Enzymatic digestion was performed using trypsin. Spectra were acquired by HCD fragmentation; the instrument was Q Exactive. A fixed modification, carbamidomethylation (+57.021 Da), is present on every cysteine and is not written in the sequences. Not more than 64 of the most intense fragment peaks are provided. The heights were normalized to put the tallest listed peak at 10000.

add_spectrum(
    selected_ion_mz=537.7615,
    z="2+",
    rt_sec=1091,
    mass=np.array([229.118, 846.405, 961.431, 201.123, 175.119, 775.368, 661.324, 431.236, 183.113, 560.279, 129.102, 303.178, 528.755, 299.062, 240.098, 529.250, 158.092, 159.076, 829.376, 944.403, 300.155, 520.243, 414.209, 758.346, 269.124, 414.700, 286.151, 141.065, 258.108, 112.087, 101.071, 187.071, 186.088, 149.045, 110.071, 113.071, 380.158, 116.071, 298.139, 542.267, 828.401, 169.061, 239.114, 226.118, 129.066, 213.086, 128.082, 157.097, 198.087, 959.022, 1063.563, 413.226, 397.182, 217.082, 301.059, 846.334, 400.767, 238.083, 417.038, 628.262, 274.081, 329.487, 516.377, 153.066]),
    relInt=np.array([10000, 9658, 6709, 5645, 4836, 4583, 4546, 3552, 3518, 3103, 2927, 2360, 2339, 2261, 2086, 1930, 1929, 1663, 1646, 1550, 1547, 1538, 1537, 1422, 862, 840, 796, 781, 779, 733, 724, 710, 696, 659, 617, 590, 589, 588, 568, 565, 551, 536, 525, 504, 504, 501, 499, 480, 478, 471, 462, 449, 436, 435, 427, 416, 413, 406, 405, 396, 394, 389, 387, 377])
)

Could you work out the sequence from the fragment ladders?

With m/z 537.7615 and charge 2+, the precursor has a neutral mass of 1073.508 Da.

y ions in order from the C-terminus, measured from water plus a proton (19.018):
y1 175.119: +156.101 = R
y2 303.178: +128.059 = Q
y3 431.236: +128.058 = Q
y4 560.279: +129.043 = E
y5 661.324: +101.045 = T
y6 775.368: +114.044 = N
y7 846.405: +71.037 = A
y8 961.431: +115.026 = D
MH+ exceeds the last y ion by 113.08, corresponding to L/I

The b ions, taken from the N-terminus, build up from a proton (1.007):
b2 229.118: +228.111 = a gap consistent with D + L/I, or E + V, or M + P
b3 300.155: +71.037 = A

It matches IDANTEQQR, which is 1073.510 Da by calculation. These steps cannot tell L from I.

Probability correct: 0.99
Matched peaks:
229.118 → b(2)+
846.405 → y(7)+
961.431 → y(8)+
201.123 → a(2)+
175.119 → y(1)+
775.368 → y(6)+
661.324 → y(5)+
431.236 → y(3)+
560.279 → y(4)+
303.178 → y(2)+
528.755 → prec-H2O++
240.098 → internal EQ-H2O
529.250 → prec-NH3++
158.092 → y(1)-NH3+
159.076 → internal DA-CO
829.376 → y(7)-NH3+
944.403 → y(8)-NH3+
300.155 → b(3)+
414.209 → y(3)-NH3+
758.346 → y(6)-NH3+
414.700 → y(7)-H2O++
286.151 → y(2)-NH3+
258.108 → internal EQ
112.087 → imm. R-NH3
101.071 → imm. Q
187.071 → internal DA
186.088 → internal AN
542.267 → y(4)-H2O+
828.401 → y(7)-H2O+
413.226 → y(3)-H2O+